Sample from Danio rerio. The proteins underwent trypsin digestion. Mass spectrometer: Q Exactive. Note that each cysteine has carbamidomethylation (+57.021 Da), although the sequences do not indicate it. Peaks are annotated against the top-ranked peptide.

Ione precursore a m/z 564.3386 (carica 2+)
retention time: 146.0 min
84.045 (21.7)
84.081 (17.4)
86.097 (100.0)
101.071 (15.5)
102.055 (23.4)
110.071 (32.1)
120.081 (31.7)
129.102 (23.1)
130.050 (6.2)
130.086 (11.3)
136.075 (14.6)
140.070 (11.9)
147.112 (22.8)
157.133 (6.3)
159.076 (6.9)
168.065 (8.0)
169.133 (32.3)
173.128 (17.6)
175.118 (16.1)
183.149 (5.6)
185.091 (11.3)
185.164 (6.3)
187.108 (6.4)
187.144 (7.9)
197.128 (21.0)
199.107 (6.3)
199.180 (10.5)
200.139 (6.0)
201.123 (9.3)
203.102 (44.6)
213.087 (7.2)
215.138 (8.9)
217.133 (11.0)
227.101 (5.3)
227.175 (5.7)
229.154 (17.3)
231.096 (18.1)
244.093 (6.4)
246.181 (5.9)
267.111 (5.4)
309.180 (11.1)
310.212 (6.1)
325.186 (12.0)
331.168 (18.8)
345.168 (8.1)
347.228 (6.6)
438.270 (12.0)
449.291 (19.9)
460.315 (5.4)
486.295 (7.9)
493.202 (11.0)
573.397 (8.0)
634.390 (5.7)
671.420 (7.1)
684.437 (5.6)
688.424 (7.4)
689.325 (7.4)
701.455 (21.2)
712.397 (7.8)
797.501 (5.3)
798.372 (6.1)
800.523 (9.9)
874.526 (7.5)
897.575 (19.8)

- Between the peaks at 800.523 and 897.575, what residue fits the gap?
  A difference of 97.052 is observed; it matches proline (P), residue mass 97.053.

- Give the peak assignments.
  {"y1": 147.112, "y2": 246.181, "y3": 347.228, "y4": 460.315, "y5": 573.397, "y6": 701.455, "y7": 800.523, "y8": 897.575, "y8(2+)": 449.291, "b2": 231.096, "y1-H2O": 129.102, "y1-NH3": 130.086, "y2-NH3": 229.154, "b2-H2O": 213.087, "a2": 203.102, "int PVQ": 325.186, "int PVQL": 438.270, "immonium E-H2O": 84.045, "immonium K-NH3": 84.081, "immonium L/I": 86.097, "immonium Q": 101.071, "immonium E": 102.055}

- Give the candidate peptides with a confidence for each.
  1. TEPVQLLTVK, probability 99%

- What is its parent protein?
  A kinase (PRKA) anchor protein 12b (akap12b, A0A0R4IC31), residues 154 to 163.

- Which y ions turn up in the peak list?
  y1, y2, y3, y4, y5, y6, y7 and y8.